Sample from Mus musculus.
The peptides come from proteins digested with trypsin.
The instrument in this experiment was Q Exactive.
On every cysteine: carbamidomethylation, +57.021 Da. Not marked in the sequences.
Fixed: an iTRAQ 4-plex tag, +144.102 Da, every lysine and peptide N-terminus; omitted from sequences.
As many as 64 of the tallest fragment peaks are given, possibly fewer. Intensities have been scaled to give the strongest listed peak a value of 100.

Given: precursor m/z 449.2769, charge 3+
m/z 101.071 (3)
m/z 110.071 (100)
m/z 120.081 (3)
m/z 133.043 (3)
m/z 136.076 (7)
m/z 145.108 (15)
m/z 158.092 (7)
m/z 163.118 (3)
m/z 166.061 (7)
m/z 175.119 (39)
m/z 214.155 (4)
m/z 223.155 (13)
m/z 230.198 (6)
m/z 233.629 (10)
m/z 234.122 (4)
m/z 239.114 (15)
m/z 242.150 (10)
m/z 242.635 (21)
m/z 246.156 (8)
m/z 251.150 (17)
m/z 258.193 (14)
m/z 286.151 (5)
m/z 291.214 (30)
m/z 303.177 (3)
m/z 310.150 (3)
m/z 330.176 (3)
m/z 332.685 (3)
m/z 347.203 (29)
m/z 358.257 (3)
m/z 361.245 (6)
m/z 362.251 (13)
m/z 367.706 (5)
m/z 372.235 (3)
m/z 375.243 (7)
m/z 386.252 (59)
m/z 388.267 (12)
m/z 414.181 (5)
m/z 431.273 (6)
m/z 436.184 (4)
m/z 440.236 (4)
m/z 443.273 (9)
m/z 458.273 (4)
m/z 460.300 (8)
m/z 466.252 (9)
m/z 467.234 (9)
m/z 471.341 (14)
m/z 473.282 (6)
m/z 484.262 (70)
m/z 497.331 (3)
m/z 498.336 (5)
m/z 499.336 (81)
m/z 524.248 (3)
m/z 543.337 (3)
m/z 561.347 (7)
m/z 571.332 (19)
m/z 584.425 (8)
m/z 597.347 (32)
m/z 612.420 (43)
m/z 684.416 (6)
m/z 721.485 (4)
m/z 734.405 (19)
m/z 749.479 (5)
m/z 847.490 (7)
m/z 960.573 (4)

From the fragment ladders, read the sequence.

Converting the precursor at m/z 449.2769 (3+) to neutral mass gives 1344.809 Da.

We read the y series from the C-terminus, starting from water plus a proton (19.018):
y1 175.119: +156.101 = R
y2 246.156: +71.037 = A
y3 347.203: +101.047 = T
y4 484.262: +137.059 = H
y5 597.347: +113.085 = L/I
y6 734.405: +137.058 = H
y7 847.490: +113.085 = L/I
y8 960.573: +113.083 = L/I
Taking the last y ion from MH+ leaves 385.24 = a gap (could be L/I + Q, after taking off the terminal +144.10, in either order)

Reading the b ions from the N-terminus, with a proton (1.007) as the start:
b1 258.193: +257.186 = L/I with the terminal +144.10
b2 386.252: +128.059 = Q
b3 499.336: +113.084 = L/I
b4 612.420: +113.084 = L/I
b5 749.479: +137.059 = H

Matched peptide: LQILHIHTAR. Calculated mass: 1344.811 Da. Caveat: nothing in these steps tells L from I.

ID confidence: 99%
Fragment annotation: immonium H 110.071, b3 499.336, y4 484.262, b2 386.252, b4 612.420, y1 175.119, y5 597.347, y3 347.203, y4²⁺ 242.635, y6 734.405, internal LH 251.150, tag ion 145.108, internal HT 239.114, b1 258.193, a3 471.341, internal LH-CO 223.155, internal QI 242.150, y4-H2O²⁺ 233.629, y4-NH3 467.234, y4-H2O 466.252, parent-H2O³⁺ 443.273, y2 246.156, a4 584.425, y7 847.490, y1-NH3 158.092, b5²⁺ 375.243, a1 230.198, y6²⁺ 367.706, b5 749.479, internal QI-CO 214.155, y4-NH3²⁺ 234.122, y8 960.573, a5 721.485, immonium Q 101.071, internal HTA 310.150, y3-NH3 330.176, a2 358.257